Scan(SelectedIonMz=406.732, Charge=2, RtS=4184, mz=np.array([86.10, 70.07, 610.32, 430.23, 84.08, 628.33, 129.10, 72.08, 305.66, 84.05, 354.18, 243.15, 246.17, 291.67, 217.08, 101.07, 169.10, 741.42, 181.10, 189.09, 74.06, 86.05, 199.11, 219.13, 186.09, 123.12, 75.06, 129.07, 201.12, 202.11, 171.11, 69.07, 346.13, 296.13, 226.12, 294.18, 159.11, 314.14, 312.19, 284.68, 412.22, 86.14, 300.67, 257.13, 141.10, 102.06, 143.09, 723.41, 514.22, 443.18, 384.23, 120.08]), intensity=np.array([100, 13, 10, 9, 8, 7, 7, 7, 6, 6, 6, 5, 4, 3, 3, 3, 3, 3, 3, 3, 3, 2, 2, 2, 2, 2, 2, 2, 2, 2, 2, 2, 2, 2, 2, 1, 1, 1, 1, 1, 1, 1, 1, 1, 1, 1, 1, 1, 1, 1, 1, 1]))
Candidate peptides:
* ALGSTAPPV [more likely than not, 75%]
Matched peaks:
ion	m/z
imm. P	70.07
imm. V	72.08
imm. T	74.06
imm. L/I	86.10
int. AP-CO	141.10
int. AP	169.10
int. LG	171.11
int. ST	189.09
y3-H2O	294.18
y3	312.19
b5-H2O	412.22
b5	430.23
y7-H2O	610.32
y7	628.33
y8-H2O	723.41
y8	741.42

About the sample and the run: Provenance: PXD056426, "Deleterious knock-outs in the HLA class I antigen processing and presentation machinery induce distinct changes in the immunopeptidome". Sampled organism(s): Homo sapiens. Conditions of this sample: strain: HAP1; material: cultured cells; extract: HLA class I immunopeptides (W6/32 immunoprecipitation). Was there a digestion step? No, the peptides were measured without protease treatment. How were the spectra acquired? On Q Exactive HF, using HCD.